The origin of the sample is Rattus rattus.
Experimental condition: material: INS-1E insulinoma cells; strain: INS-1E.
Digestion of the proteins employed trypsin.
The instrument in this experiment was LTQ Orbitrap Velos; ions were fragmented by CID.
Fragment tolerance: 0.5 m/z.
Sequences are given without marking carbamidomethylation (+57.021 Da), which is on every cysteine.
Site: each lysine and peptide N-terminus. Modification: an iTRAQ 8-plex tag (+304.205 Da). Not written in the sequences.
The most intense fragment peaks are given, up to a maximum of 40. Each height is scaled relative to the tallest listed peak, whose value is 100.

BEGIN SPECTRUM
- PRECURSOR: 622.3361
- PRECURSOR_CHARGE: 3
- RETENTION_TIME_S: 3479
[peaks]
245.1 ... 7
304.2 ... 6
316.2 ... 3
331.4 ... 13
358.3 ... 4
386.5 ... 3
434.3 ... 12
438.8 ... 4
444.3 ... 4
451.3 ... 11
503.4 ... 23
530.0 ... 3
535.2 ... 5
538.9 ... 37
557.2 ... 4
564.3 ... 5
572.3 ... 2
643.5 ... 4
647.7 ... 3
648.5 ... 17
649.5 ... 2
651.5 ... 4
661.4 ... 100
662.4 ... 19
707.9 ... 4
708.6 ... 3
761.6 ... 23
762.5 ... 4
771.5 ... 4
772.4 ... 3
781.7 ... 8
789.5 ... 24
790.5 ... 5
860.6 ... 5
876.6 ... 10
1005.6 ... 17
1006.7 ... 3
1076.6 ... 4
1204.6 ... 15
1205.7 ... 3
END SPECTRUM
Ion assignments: 304.2 y2, 331.4 y5++, 434.3 b1, 451.3 y3, 503.4 b6++, 530.0 b7-H2O++, 535.2 b2, 538.9 b7++, 564.3 y4, 643.5 y5-H2O, 648.5 b3, 649.5 b3 iso1, 651.5 b9++, 661.4 y5, 662.4 y5 iso1, 761.6 b4, 762.5 b4 iso1, 771.5 y6-H2O, 781.7 b11++, 789.5 y6, 790.5 y6 iso1, 860.6 y7, 876.6 b5, 1005.6 b6, 1006.7 b6 iso1, 1076.6 b7, 1204.6 b8, 1205.7 b8 iso1
Assignment: ETLLDEAQPLFER
Confidence: confident, 99%
Modified residues: only the fixed ones; Precursor mass error: -1.1 ppm; Explained intensity: 90%